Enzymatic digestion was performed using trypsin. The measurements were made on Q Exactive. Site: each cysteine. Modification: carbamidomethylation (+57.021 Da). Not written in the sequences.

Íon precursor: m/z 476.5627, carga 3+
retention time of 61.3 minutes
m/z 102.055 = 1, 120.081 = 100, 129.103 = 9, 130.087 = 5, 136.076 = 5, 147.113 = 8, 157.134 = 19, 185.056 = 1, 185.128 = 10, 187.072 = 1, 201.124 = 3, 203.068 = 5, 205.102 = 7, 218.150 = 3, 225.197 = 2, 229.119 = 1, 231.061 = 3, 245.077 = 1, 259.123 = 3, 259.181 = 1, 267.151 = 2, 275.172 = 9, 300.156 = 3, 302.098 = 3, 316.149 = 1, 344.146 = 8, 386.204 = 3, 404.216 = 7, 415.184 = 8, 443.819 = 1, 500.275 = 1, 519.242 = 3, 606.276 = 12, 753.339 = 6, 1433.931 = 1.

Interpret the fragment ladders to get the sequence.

Precursor: m/z 476.5627; charge: 3+; neutral mass: 1426.666 Da.

y ions in order from the C-terminus, measured from water plus a proton (19.018):
y1 147.113: +128.095 = K
y2 218.150: +71.037 = A
y3 275.172: +57.022 = G
y4 404.216: +129.044 = E
y5 519.242: +115.026 = D
y6 606.276: +87.034 = S
y7 753.339: +147.063 = F
Between the last y ion and the whole peptide (MH+): 674.33 = a stretch of undetermined residues

b ladder from the N-terminus, baseline proton = 1.007:
b2 185.128: +184.121 = possibly A + L/I (order not shown)
b3 300.156: +115.028 = D
b4 415.184: +115.028 = D

From b 415.184, y 753.339 and the neutral mass: 260.16 = possibly F + L/I (order not shown)

Putting the steps together: (184.121 Da)DD(260.16 Da)FSDEGAK. This is not a full sequence.

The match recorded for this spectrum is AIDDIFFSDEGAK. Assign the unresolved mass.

184.121 = AI (calculated 184.121)
260.16 = IF (calculated 260.152)
The whole peptide comes to 1426.662 Da, against 1426.666 measured.

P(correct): 99%
Fragment matches: 102.055 = immonium E, 120.081 = immonium F, 129.103 = y1-H2O, 130.087 = y1-NH3, 147.113 = y1, 157.134 = a2, 185.056 = internal SD-H2O, 185.128 = b2, 187.072 = internal EG, 201.124 = y2-NH3, 203.068 = internal SD, 218.150 = y2, 229.119 = internal ID, 231.061 = internal DD, 245.077 = internal DE, 275.172 = y3, 300.156 = b3, 302.098 = internal DEG, 344.146 = internal IDD, 386.204 = y4-H2O, 404.216 = y4, 415.184 = b4, 519.242 = y5, 606.276 = y6, 753.339 = y7